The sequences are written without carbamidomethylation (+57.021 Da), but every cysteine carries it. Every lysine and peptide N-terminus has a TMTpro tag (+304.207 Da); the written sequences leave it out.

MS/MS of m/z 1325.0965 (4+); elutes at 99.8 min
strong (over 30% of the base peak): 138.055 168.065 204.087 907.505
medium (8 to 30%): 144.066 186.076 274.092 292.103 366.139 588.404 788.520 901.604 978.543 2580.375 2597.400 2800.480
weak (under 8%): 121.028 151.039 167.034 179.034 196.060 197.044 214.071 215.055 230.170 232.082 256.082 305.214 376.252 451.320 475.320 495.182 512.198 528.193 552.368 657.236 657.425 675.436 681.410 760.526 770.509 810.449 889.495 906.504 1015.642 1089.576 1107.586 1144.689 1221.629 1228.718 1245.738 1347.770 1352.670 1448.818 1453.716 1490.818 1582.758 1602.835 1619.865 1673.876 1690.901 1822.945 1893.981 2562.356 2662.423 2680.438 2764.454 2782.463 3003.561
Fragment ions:
  138.06 oxonium HexNAc fragment
  144.07 oxonium HexNAc fragment
  168.07 oxonium HexNAc-2H2O
  186.08 oxonium HexNAc-H2O
  204.09 oxonium HexNAc
  274.09 oxonium NeuAc-H2O
  292.10 oxonium NeuAc
  305.21 tag ion
  366.14 oxonium HexHexNAc
  376.25 b1
  451.32 y1
  475.32 b2
  512.20 oxonium HexHexNAcFuc
  528.19 oxonium Hex2HexNAc
  552.37 y2
  588.40 b3
  657.24 oxonium HexHexNAcNeuAc
  657.43 b4-H2O
  675.44 b4
  681.41 y3
  760.53 a5
  770.51 b5-H2O
  788.52 b5
  810.45 y4
  889.50 y5-H2O
  901.60 b6
  907.51 y5
  978.54 y6
  1015.64 b7
  1089.58 y7-H2O
  1107.59 y7
  1144.69 b8
  1221.63 y8
  1228.72 b9-NH3
  1245.74 b9
  1352.67 y9
  1453.72 y10
  1490.82 b11
  1582.76 y11
  1602.84 b12-NH3
  1619.87 b12
  1673.88 b13-NH3
  1690.90 b13
  2597.40 Y0
  2800.48 Y1
  3003.56 Y2
Best hit: AVISLLNETMNEAPEETK, glycosylated (about 2700 Da of glycan, composition uncertain), probability 0.90
Neutral mass: 5296.357 Da

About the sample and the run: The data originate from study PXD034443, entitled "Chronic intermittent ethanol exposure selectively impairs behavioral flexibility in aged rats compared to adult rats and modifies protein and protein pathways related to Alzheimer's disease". Species of origin: Rattus norvegicus. Digested with trypsin. For these measurements the instrument was Q Exactive HF.